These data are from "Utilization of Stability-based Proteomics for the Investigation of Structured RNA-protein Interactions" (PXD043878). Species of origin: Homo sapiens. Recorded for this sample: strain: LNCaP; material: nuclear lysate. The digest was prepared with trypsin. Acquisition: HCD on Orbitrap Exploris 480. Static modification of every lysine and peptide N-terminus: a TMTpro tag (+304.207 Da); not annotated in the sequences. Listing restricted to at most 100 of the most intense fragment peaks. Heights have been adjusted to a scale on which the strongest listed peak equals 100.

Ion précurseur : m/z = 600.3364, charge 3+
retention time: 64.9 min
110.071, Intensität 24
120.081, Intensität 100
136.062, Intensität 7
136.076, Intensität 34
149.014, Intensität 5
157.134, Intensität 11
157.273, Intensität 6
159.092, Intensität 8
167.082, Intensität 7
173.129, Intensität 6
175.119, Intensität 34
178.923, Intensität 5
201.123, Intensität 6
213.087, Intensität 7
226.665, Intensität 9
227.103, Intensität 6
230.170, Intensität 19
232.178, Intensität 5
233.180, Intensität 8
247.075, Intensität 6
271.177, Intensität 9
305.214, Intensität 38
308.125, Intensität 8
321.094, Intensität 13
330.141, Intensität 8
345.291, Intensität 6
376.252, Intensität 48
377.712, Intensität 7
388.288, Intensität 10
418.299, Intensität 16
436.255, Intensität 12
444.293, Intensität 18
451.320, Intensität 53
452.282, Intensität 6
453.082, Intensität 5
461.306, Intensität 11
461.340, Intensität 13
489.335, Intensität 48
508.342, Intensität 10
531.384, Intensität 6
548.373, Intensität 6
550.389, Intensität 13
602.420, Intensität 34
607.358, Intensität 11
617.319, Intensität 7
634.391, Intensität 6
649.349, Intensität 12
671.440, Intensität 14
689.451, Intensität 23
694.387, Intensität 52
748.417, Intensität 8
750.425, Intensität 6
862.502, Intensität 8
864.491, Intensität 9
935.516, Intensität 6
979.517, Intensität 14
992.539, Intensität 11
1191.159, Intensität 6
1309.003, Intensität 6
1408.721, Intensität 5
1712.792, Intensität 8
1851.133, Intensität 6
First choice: AILSMN[Deamidated]GLSYGVIR
Assignment confidence: 99%
Molecular formula: C74[13C]7H136N18[15N]2O23S; Calculated mass: 1797.9983 Da; Intensity explained: 48%; Protein's organism: Homo sapiens
Ion assignments: 175.119 y1 | 444.293 y4 | 607.358 y5 | 694.387 y6 | 864.491 y8 | 979.517 y9 | 376.252 b1 | 489.335 b2 | 602.420 b3 | 689.451 b4 | 935.516 b6 | 992.539 b7 | 271.177 y2-17 | 671.440 b4-18 | 461.340 a2 | 173.129 internal-LS-28 | 201.123 internal-LS | 247.075 internal-MN[Deamidated] | 308.125 internal-SYG | 136.076 immonium Y | 305.214 cleaved tag